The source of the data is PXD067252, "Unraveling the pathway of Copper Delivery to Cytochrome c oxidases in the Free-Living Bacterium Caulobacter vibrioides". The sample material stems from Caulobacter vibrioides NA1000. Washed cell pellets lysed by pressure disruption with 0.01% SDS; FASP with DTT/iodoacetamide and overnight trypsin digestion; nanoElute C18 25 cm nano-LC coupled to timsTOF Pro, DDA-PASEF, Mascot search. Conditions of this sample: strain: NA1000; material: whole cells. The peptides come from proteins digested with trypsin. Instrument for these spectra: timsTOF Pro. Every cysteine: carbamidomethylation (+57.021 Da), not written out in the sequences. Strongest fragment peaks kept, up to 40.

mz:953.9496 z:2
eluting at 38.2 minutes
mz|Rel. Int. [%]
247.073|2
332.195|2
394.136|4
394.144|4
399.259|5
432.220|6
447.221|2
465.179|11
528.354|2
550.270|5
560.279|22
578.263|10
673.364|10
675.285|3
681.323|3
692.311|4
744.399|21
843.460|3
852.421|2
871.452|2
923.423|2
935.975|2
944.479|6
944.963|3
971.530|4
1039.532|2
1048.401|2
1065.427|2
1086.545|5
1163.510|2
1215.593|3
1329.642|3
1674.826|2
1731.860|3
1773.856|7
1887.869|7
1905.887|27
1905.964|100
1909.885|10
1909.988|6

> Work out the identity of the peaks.
247.073 b2
332.195 internal FAL
394.144 b3
432.220 y4
447.221 internal DFAL
465.179 b4
550.270 a5
560.279 y5
578.263 b5
673.364 y6
675.285 b6-NH3
692.311 b6
744.399 y7
843.460 y8
944.963 p-H2O++
971.530 y9
1086.545 y10
1163.510 b10
1215.593 y11
1329.642 y12

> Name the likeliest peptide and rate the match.
1. MDFALNEDQVAIQDAAR (99%)

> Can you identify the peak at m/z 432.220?
m/z 432.220: y4, the last 4 residues (DAAR), charge 1+.

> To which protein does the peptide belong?
Acyl-CoA dehydrogenase, short-chain specific (CCNA_01412, A0A0H3C6G8), residues 3 to 19.

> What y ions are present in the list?
y4, y5, y6, y7, y8, y9, y10, y11 and y12.